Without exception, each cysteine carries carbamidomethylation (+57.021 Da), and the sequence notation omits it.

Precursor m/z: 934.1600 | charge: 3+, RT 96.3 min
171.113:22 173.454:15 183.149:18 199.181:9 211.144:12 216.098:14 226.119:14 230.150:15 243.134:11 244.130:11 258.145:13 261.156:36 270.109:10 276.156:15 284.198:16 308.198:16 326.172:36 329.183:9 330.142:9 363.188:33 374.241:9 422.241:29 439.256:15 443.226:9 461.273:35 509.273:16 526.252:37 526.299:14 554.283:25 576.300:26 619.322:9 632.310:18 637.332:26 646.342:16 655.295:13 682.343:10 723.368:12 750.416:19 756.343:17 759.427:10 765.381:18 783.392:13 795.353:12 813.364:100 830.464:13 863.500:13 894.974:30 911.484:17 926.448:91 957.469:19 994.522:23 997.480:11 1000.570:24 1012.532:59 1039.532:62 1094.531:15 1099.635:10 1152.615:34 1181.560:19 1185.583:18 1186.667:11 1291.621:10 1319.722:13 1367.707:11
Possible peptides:
1. TKPIDIDGATPPINSQLIIGTEYSEK | 0.99
Mods: none
Theoretical neutral mass: 2799.4542 Da
Precursor error: +1.4 ppm
Matched intensity: 64%
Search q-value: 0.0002
Protein: Outer membrane autotransporter barrel domain protein (HMPREF0397_0489, D5RBA4)
Location: 3333-3358
Taxon: Fusobacterium nucleatum
Observed mass: 2799.458 Da
Stretches of unproven order: T1-K2, P3-A9, P11-I13, S15-Q16, E25-K26
Assignments:
171.113	int. IG
183.149	int. PI-CO
211.144	int. PI
216.098	int. SQ
230.150	b2
258.145	y2-H2O
276.156	y2
284.198	int. IIG
308.198	int. PPI
326.172	int. PID
329.183	int. SQL
330.142	int. NSQ
363.188	y3
422.241	int. PPIN
439.256	int. PIDI
443.226	int. INSQ
509.273	int. PPINS
526.252	y4
554.283	int. PIDID
637.332	int. PPINSQ
655.295	y5
756.343	y6
795.353	y7-H2O
813.364	y7
894.974	y16^2
911.484	b9
926.448	y8
994.522	b10-H2O
1012.532	b10
1039.532	y9
1152.615	y10
1319.722	b13
1367.707	y12

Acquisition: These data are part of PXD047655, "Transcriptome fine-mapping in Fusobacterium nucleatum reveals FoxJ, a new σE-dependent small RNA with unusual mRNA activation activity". Sample origin: Fusobacterium nucleatum subsp. nucleatum ATCC 23726. Sample conditions: strain: ATCC 23726; material: cells; genome: NZ_CP028109.1. Peptides were produced with trypsin as the protease. Spectra from Orbitrap Fusion, fragmentation method HCD.